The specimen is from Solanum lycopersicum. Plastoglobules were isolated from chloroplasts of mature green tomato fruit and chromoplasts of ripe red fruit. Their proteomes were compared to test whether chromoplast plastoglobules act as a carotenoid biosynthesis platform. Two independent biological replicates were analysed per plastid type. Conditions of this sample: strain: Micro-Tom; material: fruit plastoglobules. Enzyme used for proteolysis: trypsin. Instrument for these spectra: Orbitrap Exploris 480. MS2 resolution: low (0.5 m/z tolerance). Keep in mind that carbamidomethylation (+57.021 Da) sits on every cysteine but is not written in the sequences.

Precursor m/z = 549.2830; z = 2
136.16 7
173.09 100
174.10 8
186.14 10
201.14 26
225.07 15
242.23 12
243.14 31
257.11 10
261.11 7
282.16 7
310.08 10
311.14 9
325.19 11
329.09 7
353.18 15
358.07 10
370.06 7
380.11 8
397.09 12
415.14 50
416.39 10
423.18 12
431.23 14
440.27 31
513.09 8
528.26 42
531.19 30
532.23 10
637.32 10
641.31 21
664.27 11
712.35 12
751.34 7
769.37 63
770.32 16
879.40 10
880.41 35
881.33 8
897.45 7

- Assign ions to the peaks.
  173.09 (a2); 201.14 (b2); 225.07 (y2-18); 243.14 (y2); 329.09 (b3); 358.07 (y3); 397.09 (y4-18); 415.14 (y4); 440.27 (y9-18^2+ or b5-17); 528.26 (y5); 641.31 (y6); 712.35 (y7); 751.34 (y8-18); 769.37 (y8); 770.32 (y8 isotope); 879.40 (y9-18); 880.41 (y9-17); 881.33 (y9-17 isotope); 897.45 (y9)

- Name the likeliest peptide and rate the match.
    SLQGALLGDHS, 99%

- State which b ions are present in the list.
  b2 and b3.

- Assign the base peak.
  The ion a2 accounts for m/z 173.09: the first 2 residues (SL), charge 1+, minus CO.